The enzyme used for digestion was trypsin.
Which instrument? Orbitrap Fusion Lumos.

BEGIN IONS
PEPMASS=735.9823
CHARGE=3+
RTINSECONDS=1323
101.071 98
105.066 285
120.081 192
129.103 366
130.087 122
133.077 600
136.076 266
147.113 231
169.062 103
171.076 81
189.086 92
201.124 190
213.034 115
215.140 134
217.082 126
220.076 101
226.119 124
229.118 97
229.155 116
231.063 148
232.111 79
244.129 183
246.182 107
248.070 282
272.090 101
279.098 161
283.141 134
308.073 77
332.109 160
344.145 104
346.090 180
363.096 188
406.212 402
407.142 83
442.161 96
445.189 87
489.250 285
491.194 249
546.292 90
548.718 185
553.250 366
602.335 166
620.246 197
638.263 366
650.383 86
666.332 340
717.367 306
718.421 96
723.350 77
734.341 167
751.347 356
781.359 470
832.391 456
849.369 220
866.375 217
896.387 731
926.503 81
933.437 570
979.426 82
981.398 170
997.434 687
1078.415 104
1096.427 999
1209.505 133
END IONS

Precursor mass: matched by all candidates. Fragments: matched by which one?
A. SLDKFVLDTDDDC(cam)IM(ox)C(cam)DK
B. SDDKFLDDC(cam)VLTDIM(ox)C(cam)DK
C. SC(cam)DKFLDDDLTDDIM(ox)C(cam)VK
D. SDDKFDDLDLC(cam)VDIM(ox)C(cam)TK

C, peptide SC(cam)DKFLDDDLTDDIM(ox)C(cam)VK.

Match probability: 99%
Interpreted peaks:
147.113 → y1+
246.182 → y2+
406.212 → y3+
553.250 → y4+
666.332 → y5+
781.359 → y6+
896.387 → y7+
997.434 → y8+
248.070 → b2+
363.096 → b3+
491.194 → b4+
638.263 → b5+
751.347 → b6+
866.375 → b7+
981.398 → b8+
1096.427 → b9+
548.718 → b9++
1209.505 → b10+
129.103 → y1-H2O+
130.087 → y1-NH3+
229.155 → y2-NH3+
489.250 → y4-CH4SO+
602.335 → y5-CH4SO+
832.391 → y7-CH4SO+
933.437 → y8-CH4SO+
979.426 → y8-H2O+
849.369 → y14-H2O++
620.246 → b5-H2O+
1078.415 → b9-H2O+
220.076 → a2+
723.350 → a6+
189.086 → int TD-CO
201.124 → int LD-CO
215.140 → int LT
217.082 → int TD
229.118 → int LD
231.063 → int DD
244.129 → int DK
308.073 → int M(ox)C(cam)
332.109 → int TDD
344.145 → int LDD
346.090 → int DDD
407.142 → int M(ox)C(cam)V
120.081 → imm(F)